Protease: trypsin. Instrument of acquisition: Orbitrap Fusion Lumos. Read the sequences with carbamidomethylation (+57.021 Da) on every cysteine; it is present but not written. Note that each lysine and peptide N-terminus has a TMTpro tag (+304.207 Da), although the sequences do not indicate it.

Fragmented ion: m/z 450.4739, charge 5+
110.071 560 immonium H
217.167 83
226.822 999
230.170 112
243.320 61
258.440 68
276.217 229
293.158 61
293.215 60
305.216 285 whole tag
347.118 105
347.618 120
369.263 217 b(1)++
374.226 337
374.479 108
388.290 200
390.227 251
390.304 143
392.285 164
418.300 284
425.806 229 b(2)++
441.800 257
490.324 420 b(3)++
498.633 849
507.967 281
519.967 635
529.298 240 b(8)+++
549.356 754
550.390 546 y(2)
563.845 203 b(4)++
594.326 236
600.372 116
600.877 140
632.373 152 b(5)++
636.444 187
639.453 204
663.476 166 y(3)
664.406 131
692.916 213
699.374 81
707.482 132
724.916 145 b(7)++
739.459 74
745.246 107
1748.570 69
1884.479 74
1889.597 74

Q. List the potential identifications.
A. KLEM[+15.9949]HQGHLVK
Posterior probability: 0.99

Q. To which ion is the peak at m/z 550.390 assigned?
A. The peak at m/z 550.390 comes from y(2), that is, the last 2 residues (VK), charge 1+.

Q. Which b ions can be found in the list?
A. b1, b2, b3, b4, b5, b7 and b8.

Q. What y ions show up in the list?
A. y2 and y3.

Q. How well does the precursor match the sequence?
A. The deviation from the calculated m/z of 450.4741 is -0.5 ppm.